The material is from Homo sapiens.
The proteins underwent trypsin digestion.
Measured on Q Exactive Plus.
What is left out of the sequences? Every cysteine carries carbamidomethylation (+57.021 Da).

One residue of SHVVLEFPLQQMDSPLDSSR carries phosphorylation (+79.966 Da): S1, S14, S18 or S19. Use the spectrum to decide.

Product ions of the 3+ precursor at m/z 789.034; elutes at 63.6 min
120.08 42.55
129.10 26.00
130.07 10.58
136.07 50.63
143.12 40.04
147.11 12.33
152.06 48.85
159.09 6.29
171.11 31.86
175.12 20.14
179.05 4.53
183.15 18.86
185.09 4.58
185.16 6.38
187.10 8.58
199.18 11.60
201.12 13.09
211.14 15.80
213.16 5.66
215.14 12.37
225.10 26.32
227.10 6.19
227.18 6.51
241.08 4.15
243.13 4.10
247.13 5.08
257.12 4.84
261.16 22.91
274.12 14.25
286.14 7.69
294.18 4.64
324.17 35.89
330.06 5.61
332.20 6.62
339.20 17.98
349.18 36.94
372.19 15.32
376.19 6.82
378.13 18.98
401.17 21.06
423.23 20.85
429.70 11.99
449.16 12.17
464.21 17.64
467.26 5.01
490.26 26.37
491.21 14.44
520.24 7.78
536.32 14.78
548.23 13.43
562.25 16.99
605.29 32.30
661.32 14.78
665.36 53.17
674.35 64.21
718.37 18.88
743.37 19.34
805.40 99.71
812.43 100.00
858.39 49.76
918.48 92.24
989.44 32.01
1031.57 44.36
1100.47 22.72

Putting the modification on S14 matches y3+ at 349.18, y4+ at 464.21 and y6+ at 674.35; putting it on S18 does not. y3+ at 349.18, y4+ at 464.21 and y6+ at 674.35: consistent with S14, not with S19. A fit to b3+ at 324.17, b6+ at 665.36 and b7+ at 812.43 is obtained with S14 and not with S1. Position of the modification: S14. Written out: SHVVLEFPLQQMDS[Phospho]PLDSSR.

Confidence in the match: firm, 99%
Interpreted peaks: immonium F at 120.08 | y1+ at 175.12 | b2+ at 225.10 | b3+ at 324.17 | int PLQ at 339.20 | y3+ at 349.18 | y7-H3PO4++ at 372.19 | b4+ at 423.23 | y8-H3PO4++ at 429.70 | y4+ at 464.21 | int PLQQ at 467.26 | b5+ at 536.32 | b6+ at 665.36 | y6+ at 674.35 | y7-H3PO4+ at 743.37 | b7+ at 812.43 | y8-H3PO4+ at 858.39 | y9-H3PO4+ at 989.44